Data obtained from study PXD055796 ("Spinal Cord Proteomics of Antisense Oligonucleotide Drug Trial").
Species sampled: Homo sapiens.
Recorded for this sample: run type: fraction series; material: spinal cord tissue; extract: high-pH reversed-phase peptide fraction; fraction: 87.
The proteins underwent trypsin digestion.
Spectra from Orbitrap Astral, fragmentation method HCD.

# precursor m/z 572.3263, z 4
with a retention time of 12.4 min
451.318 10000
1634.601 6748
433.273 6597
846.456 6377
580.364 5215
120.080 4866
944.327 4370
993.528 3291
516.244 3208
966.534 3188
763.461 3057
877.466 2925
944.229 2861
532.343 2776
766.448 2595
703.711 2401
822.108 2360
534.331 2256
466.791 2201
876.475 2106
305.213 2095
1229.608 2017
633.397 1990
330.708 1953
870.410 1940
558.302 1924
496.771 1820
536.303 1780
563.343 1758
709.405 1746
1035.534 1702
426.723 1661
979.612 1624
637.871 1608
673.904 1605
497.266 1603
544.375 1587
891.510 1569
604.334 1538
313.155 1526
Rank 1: [+304.2071]-QVQADFITLGLSEEK[+304.2071]
Match confidence: 99%
Elemental formula: C90[13C]14H170N20[15N]4O32
Error: -0.1 ppm
Backbone bonds with an ion: 8 of 14
From protein: COMM domain-containing protein 7 (COMMD7, Q86VX2)
Protein's organism: Homo sapiens
Observed mass: 2285.276 Da
Order not fixed by the main ion series: Q3-D5, I7-L9, G10-S12
Peak identities:
120.080 → immonium F
305.213 → whole tag
433.273 → b1
451.318 → y1
532.343 → b2
563.343 → y2-NH3
580.364 → y2
709.405 → y3
846.456 → b5
891.510 → y5-H2O
966.534 → y6
993.528 → b6